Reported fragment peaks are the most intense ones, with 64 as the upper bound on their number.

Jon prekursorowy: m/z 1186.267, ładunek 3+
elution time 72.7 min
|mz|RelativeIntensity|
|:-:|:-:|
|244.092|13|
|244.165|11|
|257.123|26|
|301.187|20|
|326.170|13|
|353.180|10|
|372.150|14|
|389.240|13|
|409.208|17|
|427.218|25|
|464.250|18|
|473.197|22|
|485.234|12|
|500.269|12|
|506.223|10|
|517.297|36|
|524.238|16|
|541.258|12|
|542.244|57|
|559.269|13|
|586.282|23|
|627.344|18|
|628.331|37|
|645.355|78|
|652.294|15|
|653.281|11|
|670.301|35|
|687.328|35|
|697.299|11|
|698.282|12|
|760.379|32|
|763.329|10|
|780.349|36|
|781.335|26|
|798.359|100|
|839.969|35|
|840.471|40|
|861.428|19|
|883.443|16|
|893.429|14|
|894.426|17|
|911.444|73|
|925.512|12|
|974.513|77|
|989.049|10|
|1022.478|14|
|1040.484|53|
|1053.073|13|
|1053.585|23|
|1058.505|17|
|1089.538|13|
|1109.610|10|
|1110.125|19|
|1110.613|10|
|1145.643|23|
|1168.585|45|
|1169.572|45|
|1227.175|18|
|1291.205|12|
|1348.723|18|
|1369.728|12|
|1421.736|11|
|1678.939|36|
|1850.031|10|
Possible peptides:
1) ESAGQNQFDQYAIQQGLPLVTFRPQYIYGPK, probability 0.90
Modifications: none
Elemental formula: C163H242N42O48
Calculated mass: 3555.7787 Da
Bond coverage: 10 of 30
Protein: NAD-dependent epimerase/dehydratase domain-containing protein (PTTT1_LOCUS5212, A0A8J9S034)
Location: 184-214
Taxon: Phaeodactylum tricornutum
Measured neutral mass: 3555.779 Da
Residues the ladder does not order: E1-Q5, N6-Q7, F8-A12, Q15-L17, P18-V20, T21-I27, P30-K31
Assignments: 244.165 is y2, 301.187 is y3, 464.250 is y4, 473.197 is b5, 697.299 is b7-H2O, 698.282 is b7-NH3, 839.969 is y14 2+, 840.471 is y14 2+ iso1, 989.049 is y17 2+, 1053.073 is y18 2+, 1109.610 is y19 2+, 1369.728 is y11, 1421.736 is y24 2+, 1678.939 is y14

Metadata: Sample from Phaeodactylum tricornutum. Sample conditions: material: cells. Proteins were proteolysed with trypsin. MS/MS acquired on Q Exactive Plus.